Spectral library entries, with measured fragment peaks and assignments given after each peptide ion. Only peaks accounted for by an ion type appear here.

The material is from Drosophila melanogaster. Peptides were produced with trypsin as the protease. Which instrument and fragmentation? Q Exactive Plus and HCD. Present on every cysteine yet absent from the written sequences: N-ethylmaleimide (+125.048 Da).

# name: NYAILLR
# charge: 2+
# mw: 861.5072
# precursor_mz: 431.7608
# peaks
86.097 = 55 L/I immonium; 87.056 = 14 a1; 136.076 = 44 Y immonium; 157.134 = 3 AI-CO internal; 158.092 = 3 y1-NH3
175.119 = 19 y1; 185.128 = 3 AI internal; 207.113 = 7 YA-CO internal; 227.175 = 3 IL internal; 235.108 = 7 YA internal
250.119 = 88 a2; 257.689 = 4 y4²⁺; 261.087 = 6 b2-NH3; 271.176 = 4 y2-NH3; 278.113 = 25 b2
288.203 = 8 y2; 298.213 = 3 AIL internal; 332.124 = 4 b3-NH3; 349.151 = 13 b3; 384.261 = 3 y3-NH3
401.287 = 29 y3; 462.232 = 3 b4; 514.371 = 47 y4; 575.315 = 3 b5; 585.409 = 100 y5
748.472 = 6 y6
Assignment confidence: almost certain